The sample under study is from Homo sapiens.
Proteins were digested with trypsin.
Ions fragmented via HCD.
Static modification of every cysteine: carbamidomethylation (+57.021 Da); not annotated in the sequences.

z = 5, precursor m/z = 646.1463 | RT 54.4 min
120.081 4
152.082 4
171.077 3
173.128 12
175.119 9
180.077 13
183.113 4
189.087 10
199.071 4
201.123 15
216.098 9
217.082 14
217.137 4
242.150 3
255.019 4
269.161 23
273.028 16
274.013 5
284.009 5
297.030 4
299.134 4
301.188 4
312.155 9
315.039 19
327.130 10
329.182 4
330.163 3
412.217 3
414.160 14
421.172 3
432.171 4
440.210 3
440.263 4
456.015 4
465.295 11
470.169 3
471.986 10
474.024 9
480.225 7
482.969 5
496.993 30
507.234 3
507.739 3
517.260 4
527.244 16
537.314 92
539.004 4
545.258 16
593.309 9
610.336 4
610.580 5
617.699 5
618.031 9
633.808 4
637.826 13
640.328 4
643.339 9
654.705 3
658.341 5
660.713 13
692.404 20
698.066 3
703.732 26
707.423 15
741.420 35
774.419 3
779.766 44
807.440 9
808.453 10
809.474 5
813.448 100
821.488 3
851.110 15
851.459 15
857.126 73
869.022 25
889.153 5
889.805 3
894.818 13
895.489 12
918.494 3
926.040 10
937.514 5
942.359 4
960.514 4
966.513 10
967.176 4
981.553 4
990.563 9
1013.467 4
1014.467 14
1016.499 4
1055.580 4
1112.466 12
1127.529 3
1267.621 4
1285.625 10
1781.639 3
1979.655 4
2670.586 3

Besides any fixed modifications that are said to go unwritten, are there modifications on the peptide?
Nope.

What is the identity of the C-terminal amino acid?
R = arginine.

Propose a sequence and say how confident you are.
LSESGAIMTDLEENPKKPIEDVLLSSVRR [confident, 99%]

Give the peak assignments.
a2 at 173.128; y1 at 175.119; b2-18 at 183.113; int(SE-28) at 189.087; int(SE-18) at 199.071; b2 at 201.123; int(SGA) at 216.098; int(SE) at 217.082; int(GAI) at 242.150; b3-18 at 312.155; int(SGAI) at 329.182; b3 at 330.163; y8^2 at 465.295; a6 at 517.260; b6-18 at 527.244; b6 at 545.258; y16^3 at 617.699; y16^3 M+1 at 618.031; b7-18 at 640.328; b7 at 658.341; y17^3 at 660.713; y12^2 at 692.404; y18^3 at 703.732; y19^3 at 741.420; y20^3 at 779.766; y21^3 at 813.448; y22^3 at 857.126; y15^2 at 869.022; y23^3 at 894.818; y24^3 at 918.494; y16^2 at 926.040; y25^3 at 937.514; y26^3 at 966.513; y17-18^2 at 981.553; y17^2 at 990.563

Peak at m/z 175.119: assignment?
Identity of m/z 175.119: y1 - the last residue (R), charge 1+.